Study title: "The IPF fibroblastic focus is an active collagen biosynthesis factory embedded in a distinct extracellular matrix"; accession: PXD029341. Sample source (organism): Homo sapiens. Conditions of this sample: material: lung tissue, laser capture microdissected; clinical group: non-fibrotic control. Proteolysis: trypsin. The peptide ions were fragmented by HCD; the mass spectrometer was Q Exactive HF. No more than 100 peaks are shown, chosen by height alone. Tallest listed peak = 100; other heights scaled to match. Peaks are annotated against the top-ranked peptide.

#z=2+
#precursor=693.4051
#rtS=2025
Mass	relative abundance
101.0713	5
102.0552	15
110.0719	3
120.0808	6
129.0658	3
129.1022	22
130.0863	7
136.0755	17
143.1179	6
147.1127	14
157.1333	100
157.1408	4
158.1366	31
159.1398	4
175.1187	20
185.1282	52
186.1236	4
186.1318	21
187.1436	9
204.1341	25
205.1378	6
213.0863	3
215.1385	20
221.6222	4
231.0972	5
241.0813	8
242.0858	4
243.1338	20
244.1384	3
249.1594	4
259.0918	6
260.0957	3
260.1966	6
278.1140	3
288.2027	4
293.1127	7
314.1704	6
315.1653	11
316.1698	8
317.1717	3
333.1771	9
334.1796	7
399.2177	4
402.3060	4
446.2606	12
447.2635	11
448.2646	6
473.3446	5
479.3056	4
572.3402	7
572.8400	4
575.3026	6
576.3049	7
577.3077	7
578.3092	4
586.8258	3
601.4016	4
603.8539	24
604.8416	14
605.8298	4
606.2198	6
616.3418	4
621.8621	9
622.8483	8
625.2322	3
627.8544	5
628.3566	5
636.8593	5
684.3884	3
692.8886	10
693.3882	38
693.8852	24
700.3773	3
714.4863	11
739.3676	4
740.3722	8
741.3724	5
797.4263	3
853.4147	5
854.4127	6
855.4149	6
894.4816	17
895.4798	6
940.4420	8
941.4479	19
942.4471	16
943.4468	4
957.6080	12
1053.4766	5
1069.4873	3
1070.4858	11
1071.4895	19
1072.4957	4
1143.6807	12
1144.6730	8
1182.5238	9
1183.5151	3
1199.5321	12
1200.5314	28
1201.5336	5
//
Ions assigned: 147.1127 (y1 +K); 260.1966 (y2 +L); 402.3060 (y3 +K[+14.0157]); 473.3446 (y4 +A); 601.4016 (y5 +Q); 714.4863 (y6 +L); 957.6080 (y9 +GSV); 479.3056 (y9²⁺); 1143.6807 (y11 +GE); 572.3402 (y11²⁺); 636.8593 (y12²⁺ +E); 243.1338 (b2 +IE); 129.1022 (y1-H2O); 130.0863 (y1-NH3); 627.8544 (y12-H2O²⁺); 215.1385 (a2); 101.0713 (Q immonium); 102.0552 (E immonium); 244.1384 (b2 13C); 572.8400 (y11²⁺ 13C); 628.3566 (y12-H2O²⁺ 13C)
Putative peptide: IEGEGSVLQAK[+14.0157]LK
Confidence: 90%
Modifications: methylation on K11
Theoretical neutral mass: 1384.7926 Da
Share of listed intensity explained: 19%
Bonds covered: 9 of 12
Protein: Major vault protein (MVP, Q14764)
Protein's organism: Homo sapiens
Observed mass: 1384.796 Da